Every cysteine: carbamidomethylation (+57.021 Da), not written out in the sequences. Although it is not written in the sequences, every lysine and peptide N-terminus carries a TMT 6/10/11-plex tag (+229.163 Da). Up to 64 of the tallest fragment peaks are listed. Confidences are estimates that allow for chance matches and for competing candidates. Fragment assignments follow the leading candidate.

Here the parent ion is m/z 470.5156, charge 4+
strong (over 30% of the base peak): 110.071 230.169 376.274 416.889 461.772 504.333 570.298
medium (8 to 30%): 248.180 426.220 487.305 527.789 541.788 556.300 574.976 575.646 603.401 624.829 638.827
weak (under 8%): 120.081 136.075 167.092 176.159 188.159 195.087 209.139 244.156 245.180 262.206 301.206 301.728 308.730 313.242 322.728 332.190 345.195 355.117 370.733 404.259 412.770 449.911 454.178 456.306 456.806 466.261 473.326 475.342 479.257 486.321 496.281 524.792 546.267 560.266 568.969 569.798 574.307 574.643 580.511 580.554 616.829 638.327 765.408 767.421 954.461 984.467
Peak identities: y1 376.27, y2 504.33, y3 603.40, y4^2 370.73, y6^2 479.26, b2^2 322.73, b3^2 404.26, b4^2 461.77, b5^2 541.79, b6^2 570.30, b7^2 638.83, b7^3 426.22, y2-18 486.32, y2-17 487.31, y2-17^2 244.16, parent-17^4 466.26, internal GH-28 167.09, internal GH 195.09, internal CGH 355.12, H immonium 110.07, Y immonium 136.08, intact tag 230.17
ID: GKYDCGHVQK
Probability: 99%
Not ruled out: none found
Chemical formula: C74[13C]12H138N19[15N]3O22S; Monoisotopic mass: 1878.0390 Da; Precursor error: -3.1 ppm; Bond coverage: 8 of 9; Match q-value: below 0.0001

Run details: Species: Mus musculus. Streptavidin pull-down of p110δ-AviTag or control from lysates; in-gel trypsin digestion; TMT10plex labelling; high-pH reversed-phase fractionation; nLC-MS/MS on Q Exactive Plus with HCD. Enzyme: trypsin. The instrument was Q Exactive Plus, and the fragmentation method was HCD.